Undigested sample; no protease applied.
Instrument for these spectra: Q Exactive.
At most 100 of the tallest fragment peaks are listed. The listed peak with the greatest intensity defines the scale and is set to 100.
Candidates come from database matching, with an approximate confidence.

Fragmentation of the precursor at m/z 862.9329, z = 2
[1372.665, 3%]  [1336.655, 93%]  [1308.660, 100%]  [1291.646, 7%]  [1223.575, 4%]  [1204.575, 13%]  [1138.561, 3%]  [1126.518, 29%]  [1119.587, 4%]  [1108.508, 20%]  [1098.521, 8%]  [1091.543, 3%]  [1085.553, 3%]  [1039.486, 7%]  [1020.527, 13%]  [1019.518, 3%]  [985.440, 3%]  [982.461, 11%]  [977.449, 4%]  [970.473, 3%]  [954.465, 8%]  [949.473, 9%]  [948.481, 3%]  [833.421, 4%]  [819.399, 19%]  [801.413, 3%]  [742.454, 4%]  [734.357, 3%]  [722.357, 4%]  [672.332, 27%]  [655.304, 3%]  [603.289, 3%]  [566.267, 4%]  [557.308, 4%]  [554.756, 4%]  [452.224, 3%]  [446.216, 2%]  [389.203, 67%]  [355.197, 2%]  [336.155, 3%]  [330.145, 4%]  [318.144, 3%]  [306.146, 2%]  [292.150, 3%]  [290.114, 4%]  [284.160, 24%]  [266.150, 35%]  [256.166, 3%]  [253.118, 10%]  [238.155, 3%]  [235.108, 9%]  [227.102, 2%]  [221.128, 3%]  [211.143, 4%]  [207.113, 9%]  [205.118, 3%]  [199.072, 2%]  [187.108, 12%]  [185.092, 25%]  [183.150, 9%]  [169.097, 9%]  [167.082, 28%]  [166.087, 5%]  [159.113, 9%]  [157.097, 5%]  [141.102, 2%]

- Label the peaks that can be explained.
  205.12	y2
292.15	y3
389.20	y4
557.31	b5
672.33	b6
819.40	b7
982.46	b8
1039.49	b9
1126.52	b10
1223.58	b11
1336.66	b12
187.11	y2-H2O
655.30	b6-NH3
1108.51	b10-H2O
554.76	b10-H2O++
603.29	b11-H2O++
954.47	a8
1098.52	a10
1308.66	a12
157.10	int(SP-CO)
167.08	int(SP-H2O)
183.15	int(PI-CO)
185.09	int(SP)
211.14	int(PI)
266.15	int(PSV-H2O)
284.16	int(PSV)
355.20	int(GSPI)

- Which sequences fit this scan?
  RASLEDFYGSPIPSVS
Assignment confidence: 0.99

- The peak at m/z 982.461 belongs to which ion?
  Identity of m/z 982.461: b8 - the first 8 residues (RASLEDFY), charge 1+.

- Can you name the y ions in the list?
  y2, y3 and y4.